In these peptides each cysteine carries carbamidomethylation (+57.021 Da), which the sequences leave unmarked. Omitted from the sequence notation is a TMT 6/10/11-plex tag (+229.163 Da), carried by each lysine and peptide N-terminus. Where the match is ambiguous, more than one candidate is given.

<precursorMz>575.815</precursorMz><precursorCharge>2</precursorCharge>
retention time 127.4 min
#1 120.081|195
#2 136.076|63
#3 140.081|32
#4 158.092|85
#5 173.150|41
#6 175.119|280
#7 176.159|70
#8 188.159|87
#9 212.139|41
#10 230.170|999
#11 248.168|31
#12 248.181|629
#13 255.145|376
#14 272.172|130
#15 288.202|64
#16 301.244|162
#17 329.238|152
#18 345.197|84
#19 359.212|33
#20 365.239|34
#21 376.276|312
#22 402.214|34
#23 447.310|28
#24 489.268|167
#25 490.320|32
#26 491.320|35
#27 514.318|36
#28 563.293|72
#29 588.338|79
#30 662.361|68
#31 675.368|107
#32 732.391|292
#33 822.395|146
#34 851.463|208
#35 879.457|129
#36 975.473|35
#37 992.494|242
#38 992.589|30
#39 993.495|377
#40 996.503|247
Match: VCVSGFPR
Certainty: near certain
Modifications: only the fixed ones; Molecular formula: C48[13C]4H84N13[15N]O13S; Calculated mass: 1149.6168 Da; Explained intensity: 59%; Cleavages seen: 7 of 7; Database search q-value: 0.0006; From protein: Hyccin 2 (HYCC2, Q8IXS8); Position in protein: 210-217; Organism: Homo sapiens; Measured neutral mass: 1149.615 Da
Peak labels: 120.08 [imm F], 158.09 [y1-NH3], 175.12 [y1], 230.17 [intact tag], 255.15 [y2-NH3], 272.17 [y2], 301.24 [a1], 329.24 [b1], 402.21 [y3-NH3], 489.27 [b2], 563.29 [y5], 588.34 [b3], 662.36 [y6], 675.37 [b4], 732.39 [b5], 822.40 [y7], 851.46 [a6], 879.46 [b6]

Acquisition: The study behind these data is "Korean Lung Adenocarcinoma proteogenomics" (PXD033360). Organism: Homo sapiens. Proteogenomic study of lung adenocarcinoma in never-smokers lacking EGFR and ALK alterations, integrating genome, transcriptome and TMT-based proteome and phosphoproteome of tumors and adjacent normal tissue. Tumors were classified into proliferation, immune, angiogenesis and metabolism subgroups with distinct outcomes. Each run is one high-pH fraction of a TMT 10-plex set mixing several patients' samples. The sample: material: lung tissue; clinical group: never-smoker lung adenocarcinoma without EGFR or ALK alteration; extract: tryptic peptides, high-pH reversed-phase fraction, global proteome; fraction: 9. Digested with trypsin. Setup: Q Exactive, HCD.